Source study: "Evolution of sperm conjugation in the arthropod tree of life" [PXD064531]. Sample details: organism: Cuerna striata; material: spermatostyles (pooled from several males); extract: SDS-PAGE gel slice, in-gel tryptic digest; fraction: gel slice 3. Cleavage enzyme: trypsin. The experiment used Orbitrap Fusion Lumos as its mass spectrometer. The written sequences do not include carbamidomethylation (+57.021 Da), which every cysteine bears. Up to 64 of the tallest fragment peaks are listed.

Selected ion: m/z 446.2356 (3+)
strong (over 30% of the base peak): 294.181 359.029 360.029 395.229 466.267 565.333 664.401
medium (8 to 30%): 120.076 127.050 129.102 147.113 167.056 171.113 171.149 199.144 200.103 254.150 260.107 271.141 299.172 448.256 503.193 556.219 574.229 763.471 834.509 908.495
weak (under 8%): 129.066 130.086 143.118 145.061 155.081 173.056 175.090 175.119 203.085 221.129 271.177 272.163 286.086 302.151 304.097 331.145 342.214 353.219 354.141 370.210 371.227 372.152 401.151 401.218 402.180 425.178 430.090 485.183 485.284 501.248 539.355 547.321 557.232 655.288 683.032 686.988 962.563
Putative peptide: GDMAGAAVVVATFK
Match probability: 0.99
Mods: none; Elemental formula: C59H97N15O18S; Error: -0.5 ppm; Intensity explained: 65%; Cleavages seen: 11 of 13; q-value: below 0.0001; Measured neutral mass: 1335.685 Da; Residues whose order the peaks leave open: G1-D2, G5-A6
Marked peaks:
147.113  y1
294.181  y2
395.229  y3
466.267  y4
565.333  y5
664.401  y6
763.471  y7
834.509  y8
962.563  y10
173.056  b2
304.097  b3
503.193  b6
574.229  b7
129.102  y1-H2O
130.086  y1-NH3
448.256  y4-H2O
547.321  y5-H2O
286.086  b3-H2O
485.183  b6-H2O
556.219  b7-H2O
655.288  b8-H2O
145.061  a2
129.066  int. AG
143.118  int. AV-CO
171.113  int. AV
171.149  int. VV-CO
175.090  int. MA-CO
199.144  int. VV
200.103  int. AGA
203.085  int. MA
254.150  int. VAT-H2O
260.107  int. MAG
271.141  int. AGAA
272.163  int. VAT
299.172  int. GAAV
331.145  int. MAGA
371.227  int. VVAT